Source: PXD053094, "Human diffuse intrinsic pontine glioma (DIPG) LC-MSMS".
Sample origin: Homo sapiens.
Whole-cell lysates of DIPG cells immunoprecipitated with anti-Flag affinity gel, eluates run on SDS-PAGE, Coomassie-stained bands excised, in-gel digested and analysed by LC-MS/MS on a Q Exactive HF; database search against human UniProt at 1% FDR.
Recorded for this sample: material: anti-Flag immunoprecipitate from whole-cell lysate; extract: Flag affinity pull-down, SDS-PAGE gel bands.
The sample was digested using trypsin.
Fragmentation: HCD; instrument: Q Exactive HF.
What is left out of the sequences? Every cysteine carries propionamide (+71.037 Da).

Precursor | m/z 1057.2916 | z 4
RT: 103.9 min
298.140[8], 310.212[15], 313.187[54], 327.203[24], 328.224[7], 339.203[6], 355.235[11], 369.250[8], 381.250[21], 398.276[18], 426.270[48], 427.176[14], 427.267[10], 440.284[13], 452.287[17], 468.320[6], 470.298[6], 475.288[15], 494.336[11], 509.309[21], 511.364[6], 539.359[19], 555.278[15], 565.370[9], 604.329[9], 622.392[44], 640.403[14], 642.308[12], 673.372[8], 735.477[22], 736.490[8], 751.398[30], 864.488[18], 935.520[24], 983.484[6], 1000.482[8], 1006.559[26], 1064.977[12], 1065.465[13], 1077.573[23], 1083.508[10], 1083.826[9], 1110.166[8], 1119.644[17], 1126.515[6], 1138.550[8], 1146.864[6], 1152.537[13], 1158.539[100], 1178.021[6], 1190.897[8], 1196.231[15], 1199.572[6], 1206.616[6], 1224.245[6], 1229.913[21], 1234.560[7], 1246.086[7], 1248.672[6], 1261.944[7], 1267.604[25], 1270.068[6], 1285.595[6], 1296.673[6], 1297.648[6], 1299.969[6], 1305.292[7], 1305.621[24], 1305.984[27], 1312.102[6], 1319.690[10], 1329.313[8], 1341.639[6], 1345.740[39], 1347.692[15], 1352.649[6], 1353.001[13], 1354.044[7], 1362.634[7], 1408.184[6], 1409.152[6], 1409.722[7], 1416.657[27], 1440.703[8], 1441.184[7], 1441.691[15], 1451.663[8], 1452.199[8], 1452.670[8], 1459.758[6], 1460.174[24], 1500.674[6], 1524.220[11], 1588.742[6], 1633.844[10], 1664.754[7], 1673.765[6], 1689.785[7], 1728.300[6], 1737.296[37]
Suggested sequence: AVAALLTIPEAEKSPLMSEFQSQISSNPELAAIFESIQK plus a calcium ion in place of two protons (+37.947 Da), site not determined (90%)
Protein match: Cullin-associated NEDD8-dissociated protein 1 (CAND1, Q86VP6) | Location: 1179-1217 | Precursor neutral mass: 4225.137 Da
Matched peaks:
* 475.288 = y4
* 604.329 = y5
* 751.398 = y6
* 864.488 = y7
* 935.520 = y8
* 1006.559 = y9
* 1119.644 = y10
* 1248.672 = y11
* 1345.740 = y12
* 673.372 = y12++
* 1459.758 = y13
* 1633.844 = y15
* 1246.086 = y22++
* 1416.657 = y25++
* 1460.174 = y26++
* 1524.220 = y27++
* 1588.742 = y28++
* 1737.296 = y31++
* 1158.539 = y31+++
* 1196.231 = y32+++
* 1229.913 = y33+++
* 1267.604 = y34+++
* 313.187 = b4
* 426.270 = b5
* 539.359 = b6
* 640.403 = b7
* 1441.184 = b27++
* 1408.184 = y25-NH3++
* 1451.663 = y26-NH3++
* 1728.300 = y31-H2O++
* 622.392 = b7-H2O
* 735.477 = b8-H2O
* 398.276 = a5
* 298.140 = int(PEA)
* 310.212 = int(LLT-H2O)
* 328.224 = int(LLT)
* 355.235 = int(VAAL)
* 369.250 = int(AALL)
* 555.278 = int(PEAEK)
* 642.308 = int(PEAEKS)
* 1441.691 = b27++ M+1